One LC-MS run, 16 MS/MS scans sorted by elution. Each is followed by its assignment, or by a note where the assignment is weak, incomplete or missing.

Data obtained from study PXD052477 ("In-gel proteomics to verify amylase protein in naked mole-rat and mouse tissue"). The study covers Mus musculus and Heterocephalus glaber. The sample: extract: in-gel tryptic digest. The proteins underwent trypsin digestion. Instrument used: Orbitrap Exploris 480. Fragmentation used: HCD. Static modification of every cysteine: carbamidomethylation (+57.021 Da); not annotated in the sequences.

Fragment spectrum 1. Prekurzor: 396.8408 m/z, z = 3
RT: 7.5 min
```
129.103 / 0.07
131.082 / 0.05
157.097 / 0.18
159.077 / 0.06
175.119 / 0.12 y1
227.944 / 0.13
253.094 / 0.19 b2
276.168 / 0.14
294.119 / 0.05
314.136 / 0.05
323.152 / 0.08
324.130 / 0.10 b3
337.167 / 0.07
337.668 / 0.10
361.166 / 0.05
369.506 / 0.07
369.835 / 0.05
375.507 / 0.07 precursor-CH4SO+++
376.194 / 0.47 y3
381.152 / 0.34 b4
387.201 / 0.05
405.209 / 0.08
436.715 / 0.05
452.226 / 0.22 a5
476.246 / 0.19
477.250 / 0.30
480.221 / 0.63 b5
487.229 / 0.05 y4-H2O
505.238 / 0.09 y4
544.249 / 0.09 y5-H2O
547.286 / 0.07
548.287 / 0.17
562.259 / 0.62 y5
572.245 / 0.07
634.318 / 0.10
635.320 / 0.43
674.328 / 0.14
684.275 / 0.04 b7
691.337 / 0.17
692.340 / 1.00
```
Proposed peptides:
  DHAGVM(+15.99)GESNR (0.99)
Matched intensity: 43%

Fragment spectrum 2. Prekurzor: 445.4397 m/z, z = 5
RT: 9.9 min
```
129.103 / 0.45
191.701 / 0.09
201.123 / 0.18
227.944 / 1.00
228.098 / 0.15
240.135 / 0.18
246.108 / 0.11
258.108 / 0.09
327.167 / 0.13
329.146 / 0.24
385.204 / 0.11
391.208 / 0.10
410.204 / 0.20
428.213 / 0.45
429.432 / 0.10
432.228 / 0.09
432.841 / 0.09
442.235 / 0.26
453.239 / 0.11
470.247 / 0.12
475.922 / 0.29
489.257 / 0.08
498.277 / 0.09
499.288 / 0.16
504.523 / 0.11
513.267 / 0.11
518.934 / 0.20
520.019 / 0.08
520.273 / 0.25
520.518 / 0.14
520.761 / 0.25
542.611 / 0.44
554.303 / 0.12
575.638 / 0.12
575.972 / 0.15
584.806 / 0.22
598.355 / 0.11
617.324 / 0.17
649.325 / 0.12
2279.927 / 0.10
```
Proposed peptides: no confident match

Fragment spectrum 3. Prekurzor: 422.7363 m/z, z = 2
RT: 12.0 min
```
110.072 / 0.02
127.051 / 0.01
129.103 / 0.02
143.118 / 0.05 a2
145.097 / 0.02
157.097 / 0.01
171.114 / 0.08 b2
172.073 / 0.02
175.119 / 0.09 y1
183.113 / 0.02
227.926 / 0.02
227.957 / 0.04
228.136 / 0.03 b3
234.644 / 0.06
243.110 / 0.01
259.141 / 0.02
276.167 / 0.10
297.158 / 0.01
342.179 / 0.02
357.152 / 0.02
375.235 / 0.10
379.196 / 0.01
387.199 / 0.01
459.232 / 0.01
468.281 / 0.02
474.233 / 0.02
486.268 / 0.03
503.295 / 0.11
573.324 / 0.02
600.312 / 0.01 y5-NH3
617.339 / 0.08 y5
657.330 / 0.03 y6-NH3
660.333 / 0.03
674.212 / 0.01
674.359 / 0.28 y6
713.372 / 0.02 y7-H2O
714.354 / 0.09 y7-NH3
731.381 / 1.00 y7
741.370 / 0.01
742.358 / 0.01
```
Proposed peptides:
  LGGKEGQR (0.70)
  other (0.30)

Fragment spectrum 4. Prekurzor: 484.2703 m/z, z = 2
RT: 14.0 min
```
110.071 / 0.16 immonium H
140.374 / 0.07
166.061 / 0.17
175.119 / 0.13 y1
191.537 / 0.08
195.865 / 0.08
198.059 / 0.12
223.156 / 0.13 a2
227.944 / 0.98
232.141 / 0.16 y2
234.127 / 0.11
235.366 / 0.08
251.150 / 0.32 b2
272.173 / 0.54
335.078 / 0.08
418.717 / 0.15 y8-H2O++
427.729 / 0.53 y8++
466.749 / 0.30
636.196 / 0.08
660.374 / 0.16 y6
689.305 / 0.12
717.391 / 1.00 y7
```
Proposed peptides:
  LHGTVVEGR (0.90)
Matched intensity: 49%

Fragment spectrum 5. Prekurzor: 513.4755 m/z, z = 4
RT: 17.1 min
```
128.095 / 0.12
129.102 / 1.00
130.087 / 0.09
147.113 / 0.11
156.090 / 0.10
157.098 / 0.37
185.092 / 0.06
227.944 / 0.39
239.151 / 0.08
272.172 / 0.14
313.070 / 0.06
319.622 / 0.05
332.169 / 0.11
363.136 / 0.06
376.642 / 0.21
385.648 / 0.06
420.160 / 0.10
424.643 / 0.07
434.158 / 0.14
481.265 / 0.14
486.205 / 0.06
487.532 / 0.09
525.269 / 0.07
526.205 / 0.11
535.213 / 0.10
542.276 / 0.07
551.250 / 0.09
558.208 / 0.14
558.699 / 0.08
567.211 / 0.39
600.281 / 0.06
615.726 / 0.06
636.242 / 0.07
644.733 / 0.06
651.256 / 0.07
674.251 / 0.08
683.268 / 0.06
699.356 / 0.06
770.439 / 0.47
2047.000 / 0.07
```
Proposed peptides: no peptide assigned

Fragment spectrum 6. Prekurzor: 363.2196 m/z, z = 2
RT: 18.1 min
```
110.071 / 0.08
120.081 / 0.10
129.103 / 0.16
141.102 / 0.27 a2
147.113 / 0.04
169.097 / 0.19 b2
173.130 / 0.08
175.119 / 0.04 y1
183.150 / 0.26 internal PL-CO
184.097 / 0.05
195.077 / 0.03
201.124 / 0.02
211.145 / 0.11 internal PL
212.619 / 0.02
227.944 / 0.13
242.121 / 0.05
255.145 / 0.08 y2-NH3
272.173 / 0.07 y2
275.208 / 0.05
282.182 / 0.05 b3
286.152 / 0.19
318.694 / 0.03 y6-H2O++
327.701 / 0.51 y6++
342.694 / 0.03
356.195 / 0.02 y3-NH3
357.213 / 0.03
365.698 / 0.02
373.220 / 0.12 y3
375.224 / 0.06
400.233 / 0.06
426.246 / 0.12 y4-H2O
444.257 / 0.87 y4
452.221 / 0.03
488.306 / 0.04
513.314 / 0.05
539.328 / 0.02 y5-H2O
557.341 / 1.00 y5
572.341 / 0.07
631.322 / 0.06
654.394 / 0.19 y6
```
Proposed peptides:
  APLATPR (0.95)
Matched intensity: 74%
From protein: NAD-dependent protein deacetylase sirtuin-2 (Sirt2, Q8VDQ8)

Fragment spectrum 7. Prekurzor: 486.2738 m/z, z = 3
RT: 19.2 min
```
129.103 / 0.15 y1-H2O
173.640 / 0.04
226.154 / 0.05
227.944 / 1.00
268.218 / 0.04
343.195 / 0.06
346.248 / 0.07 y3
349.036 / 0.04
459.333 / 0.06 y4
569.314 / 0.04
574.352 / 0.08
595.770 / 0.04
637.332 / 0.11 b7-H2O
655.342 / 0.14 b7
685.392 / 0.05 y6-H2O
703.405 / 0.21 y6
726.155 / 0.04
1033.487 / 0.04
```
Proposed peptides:
  TPKGPSSVEDIKAK (0.90)
Matched intensity: 35%

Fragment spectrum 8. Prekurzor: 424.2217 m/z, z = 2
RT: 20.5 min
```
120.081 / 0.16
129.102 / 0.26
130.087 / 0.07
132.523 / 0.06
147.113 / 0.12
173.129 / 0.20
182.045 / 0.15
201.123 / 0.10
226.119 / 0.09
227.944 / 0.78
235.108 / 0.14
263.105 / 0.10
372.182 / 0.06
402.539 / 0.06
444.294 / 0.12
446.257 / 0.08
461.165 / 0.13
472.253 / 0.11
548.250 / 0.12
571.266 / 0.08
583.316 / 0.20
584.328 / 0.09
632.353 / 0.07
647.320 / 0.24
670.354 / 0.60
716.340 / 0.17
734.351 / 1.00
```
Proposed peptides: not identified

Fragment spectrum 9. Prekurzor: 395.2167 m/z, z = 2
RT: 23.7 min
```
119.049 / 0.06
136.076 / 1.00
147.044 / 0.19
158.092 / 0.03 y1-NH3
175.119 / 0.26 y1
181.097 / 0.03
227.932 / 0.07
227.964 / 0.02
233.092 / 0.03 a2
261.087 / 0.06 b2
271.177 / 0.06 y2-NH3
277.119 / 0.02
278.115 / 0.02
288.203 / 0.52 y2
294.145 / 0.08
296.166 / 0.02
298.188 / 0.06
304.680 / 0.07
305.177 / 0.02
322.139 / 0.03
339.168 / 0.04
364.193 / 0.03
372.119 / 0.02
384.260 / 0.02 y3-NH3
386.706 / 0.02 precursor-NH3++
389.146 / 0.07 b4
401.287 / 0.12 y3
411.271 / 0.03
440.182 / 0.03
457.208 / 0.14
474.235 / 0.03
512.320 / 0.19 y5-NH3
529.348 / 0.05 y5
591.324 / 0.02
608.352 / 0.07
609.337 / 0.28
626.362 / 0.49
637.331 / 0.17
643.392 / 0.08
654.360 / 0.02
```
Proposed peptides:
  (+42.01)-M(+15.99)AAGLLR (0.35)
  other (0.65)

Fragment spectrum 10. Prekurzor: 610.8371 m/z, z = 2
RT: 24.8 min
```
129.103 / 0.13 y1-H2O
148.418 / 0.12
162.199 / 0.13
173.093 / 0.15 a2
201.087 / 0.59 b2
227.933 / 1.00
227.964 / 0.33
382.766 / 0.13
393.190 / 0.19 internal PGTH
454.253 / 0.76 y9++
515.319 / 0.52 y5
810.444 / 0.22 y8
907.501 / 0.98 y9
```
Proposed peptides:
  AELPGTHPLASK (0.90)
Matched intensity: 67%
From protein: Uridine 5'-monophosphate synthase (Umps, P13439)

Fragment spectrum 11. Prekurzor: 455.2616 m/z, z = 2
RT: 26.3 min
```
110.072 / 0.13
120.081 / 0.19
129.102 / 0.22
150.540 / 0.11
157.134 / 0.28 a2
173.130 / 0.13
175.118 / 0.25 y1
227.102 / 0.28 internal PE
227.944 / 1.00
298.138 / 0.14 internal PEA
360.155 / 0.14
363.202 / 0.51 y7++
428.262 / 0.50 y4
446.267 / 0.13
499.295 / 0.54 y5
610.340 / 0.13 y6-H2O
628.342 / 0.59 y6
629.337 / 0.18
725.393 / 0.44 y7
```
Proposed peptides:
  AIPEAPVGR (0.95)
Matched intensity: 62%
From protein: Immunoglobulin superfamily member 8 (Igsf8, Q8R366)

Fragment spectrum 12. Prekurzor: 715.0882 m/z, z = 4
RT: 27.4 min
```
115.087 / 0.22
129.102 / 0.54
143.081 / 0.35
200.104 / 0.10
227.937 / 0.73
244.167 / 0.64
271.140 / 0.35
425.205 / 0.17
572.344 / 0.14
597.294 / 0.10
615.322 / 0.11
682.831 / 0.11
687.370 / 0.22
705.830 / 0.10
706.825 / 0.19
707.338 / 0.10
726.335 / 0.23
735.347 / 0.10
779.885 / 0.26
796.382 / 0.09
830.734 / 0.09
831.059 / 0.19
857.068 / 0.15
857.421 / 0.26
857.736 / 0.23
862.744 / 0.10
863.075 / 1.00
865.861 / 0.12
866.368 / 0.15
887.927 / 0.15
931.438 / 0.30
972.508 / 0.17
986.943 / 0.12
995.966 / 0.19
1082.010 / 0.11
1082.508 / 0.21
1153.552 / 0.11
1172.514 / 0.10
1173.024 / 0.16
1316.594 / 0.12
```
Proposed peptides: unknown

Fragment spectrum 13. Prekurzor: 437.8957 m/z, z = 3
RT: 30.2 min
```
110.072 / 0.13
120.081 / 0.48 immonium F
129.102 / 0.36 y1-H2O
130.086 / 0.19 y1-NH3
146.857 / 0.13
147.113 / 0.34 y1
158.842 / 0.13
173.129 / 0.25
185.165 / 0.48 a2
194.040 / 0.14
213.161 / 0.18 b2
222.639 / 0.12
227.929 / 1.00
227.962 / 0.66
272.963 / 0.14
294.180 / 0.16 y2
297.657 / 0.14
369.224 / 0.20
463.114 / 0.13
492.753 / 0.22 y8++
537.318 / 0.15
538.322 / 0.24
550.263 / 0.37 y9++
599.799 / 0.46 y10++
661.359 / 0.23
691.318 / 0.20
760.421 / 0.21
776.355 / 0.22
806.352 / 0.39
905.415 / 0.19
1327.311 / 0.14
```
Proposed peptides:
  IVDGSRFNEFK (0.95)
Matched intensity: 39%
From protein: Methylcrotonoyl-CoA carboxylase beta chain, mitochondrial (Mccc2, Q3ULD5)

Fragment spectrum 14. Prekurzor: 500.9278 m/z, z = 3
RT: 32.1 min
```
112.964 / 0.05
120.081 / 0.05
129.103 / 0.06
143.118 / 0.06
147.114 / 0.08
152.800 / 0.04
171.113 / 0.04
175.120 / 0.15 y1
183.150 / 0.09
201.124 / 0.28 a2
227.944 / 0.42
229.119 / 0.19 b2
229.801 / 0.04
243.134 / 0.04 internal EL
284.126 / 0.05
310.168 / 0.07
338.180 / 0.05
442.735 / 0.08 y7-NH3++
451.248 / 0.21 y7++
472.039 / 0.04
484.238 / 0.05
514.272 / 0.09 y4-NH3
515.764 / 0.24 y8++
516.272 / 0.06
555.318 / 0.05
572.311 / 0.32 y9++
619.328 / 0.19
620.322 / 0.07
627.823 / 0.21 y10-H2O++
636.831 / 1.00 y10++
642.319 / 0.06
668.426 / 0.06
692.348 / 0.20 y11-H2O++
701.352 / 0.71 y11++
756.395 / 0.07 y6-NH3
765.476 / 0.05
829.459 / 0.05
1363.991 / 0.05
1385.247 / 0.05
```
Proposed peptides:
  VEELEQELARER (0.98)
Matched intensity: 67%
From protein: Ubiquitin-like modifier-activating enzyme 5 (Uba5, Q8VE47)

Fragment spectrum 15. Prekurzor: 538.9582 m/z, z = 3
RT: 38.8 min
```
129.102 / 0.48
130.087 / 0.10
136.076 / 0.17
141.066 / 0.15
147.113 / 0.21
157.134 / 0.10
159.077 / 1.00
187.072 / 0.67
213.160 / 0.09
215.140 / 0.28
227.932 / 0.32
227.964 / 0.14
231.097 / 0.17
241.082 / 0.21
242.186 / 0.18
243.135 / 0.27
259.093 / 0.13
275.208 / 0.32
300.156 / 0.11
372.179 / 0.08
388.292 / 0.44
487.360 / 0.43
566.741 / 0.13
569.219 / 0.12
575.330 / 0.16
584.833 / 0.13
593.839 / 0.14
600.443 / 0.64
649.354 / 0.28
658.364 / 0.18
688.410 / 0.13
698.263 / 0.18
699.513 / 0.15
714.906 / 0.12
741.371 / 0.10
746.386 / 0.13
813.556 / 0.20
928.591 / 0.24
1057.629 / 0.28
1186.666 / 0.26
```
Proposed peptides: no confident match

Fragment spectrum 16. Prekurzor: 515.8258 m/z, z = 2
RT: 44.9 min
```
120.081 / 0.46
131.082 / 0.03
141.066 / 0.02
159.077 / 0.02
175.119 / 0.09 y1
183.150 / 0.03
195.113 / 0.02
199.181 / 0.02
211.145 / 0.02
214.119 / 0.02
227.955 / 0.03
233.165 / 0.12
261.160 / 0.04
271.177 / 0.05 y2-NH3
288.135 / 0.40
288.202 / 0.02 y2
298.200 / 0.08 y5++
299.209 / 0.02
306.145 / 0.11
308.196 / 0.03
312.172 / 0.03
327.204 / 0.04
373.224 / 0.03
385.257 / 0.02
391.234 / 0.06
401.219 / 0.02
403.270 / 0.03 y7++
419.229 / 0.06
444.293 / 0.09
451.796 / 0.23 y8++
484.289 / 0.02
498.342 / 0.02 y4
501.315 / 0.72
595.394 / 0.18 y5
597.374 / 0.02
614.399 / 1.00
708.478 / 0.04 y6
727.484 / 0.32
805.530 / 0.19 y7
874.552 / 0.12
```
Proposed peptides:
  GAPPLPPILR (0.98)
Matched intensity: 19%
From protein: WAS/WASL-interacting protein family member 2 (Wipf2, Q6PEV3)